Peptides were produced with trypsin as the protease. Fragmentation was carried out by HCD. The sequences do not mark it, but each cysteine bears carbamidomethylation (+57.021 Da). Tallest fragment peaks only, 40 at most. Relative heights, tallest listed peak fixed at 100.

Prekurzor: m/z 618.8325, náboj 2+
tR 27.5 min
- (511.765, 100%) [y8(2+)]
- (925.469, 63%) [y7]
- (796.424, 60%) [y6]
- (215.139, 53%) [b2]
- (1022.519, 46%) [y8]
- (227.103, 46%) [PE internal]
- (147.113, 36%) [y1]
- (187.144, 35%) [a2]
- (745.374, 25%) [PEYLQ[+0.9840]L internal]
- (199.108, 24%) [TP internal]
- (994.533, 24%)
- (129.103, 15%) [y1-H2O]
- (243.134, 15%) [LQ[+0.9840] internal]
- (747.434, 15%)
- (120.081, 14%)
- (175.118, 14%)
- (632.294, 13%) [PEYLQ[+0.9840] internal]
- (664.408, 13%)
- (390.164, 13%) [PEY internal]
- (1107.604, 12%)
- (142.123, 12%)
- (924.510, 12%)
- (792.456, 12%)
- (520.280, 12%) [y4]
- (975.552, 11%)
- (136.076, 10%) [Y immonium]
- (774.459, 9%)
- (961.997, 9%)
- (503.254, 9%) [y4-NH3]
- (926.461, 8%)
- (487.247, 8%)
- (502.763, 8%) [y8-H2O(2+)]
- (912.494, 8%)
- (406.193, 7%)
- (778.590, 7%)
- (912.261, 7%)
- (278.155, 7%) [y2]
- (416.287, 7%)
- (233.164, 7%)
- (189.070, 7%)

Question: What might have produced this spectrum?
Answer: LTPEYLQ[+0.9840]LMK (99%)